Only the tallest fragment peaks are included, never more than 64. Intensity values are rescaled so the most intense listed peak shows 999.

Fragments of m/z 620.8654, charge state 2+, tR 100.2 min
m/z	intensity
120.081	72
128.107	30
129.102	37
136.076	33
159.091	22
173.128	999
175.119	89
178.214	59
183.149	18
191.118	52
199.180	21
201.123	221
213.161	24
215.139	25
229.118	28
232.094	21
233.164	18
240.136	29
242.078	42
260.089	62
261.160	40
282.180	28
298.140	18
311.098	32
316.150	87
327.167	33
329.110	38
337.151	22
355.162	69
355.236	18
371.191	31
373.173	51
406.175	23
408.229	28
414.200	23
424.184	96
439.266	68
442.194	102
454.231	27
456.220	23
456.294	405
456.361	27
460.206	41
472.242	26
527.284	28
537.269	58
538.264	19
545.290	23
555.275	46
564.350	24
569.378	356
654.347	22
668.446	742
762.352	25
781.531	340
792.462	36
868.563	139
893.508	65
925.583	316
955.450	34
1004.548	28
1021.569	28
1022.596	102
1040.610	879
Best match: SIDGSIVLPLAR
How sure: 99%
Other contenders: none in contention
Mods: none
Calculated monoisotopic mass: 1239.7187 Da
Bonds covered: 8 of 11
Protein: Endoplasmic reticulum transmembrane helix translocase (ATP13A1, Q9HD20)
Position in protein: 786-797
Species: Homo sapiens
Peak assignments:
  173.128 a2
  175.119 y1
  201.123 b2
  213.161 int(IV)
  229.118 int(ID)
  242.078 int(DGS-H2O)
  260.089 int(DGS)
  282.180 int(PLA)
  298.140 b3-H2O
  316.150 b3
  355.162 b4-H2O
  373.173 b4
  439.266 y4-NH3
  442.194 b5-H2O
  456.294 y4
  460.206 b5
  555.275 b6-H2O
  569.378 y5
  654.347 b7-H2O
  668.446 y6
  781.531 y7
  868.563 y8
  925.583 y9
  1022.596 y10-H2O
  1040.610 y10

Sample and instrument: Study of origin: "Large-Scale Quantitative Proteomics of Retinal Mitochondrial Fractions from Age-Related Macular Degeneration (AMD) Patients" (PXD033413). Derived from Homo sapiens. Recorded for this sample: material: retinal pigment epithelium, organelle-enriched fraction; clinical group: no AMD (Minnesota Grading System stage 1). Enzymatic digestion was performed using trypsin. Note that the instrument was Orbitrap Fusion Lumos.